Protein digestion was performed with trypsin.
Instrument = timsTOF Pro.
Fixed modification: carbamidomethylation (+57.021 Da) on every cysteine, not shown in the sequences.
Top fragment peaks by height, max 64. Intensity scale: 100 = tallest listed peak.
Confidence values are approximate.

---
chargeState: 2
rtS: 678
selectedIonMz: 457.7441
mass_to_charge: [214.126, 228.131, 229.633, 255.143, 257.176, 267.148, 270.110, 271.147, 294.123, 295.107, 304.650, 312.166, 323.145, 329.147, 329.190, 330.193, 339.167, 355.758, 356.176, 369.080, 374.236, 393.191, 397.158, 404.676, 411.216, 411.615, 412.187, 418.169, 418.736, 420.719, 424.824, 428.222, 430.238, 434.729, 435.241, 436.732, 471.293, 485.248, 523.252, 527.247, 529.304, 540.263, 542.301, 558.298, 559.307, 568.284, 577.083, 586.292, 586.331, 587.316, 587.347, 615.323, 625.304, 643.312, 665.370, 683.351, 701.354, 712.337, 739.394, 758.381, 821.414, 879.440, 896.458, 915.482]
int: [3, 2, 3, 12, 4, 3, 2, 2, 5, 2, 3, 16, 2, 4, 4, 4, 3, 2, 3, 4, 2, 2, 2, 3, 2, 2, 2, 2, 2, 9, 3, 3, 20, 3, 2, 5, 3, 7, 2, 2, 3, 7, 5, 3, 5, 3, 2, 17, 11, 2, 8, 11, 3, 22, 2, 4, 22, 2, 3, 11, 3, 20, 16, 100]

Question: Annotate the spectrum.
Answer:
* 329.190 = y3
* 430.238 = y4
* 529.304 = y5
* 586.331 = y6
* 701.354 = y7
* 214.126 = b2
* 485.248 = b5
* 586.292 = b6
* 643.312 = b7
* 255.143 = y2-NH3
* 312.166 = y3-NH3
* 683.351 = y7-H2O
* 420.719 = y8-NH3++
* 568.284 = b6-H2O
* 625.304 = b7-H2O
* 558.298 = a6
* 428.222 = internal RDGV

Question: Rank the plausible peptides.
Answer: GRDGVTGPR 0.99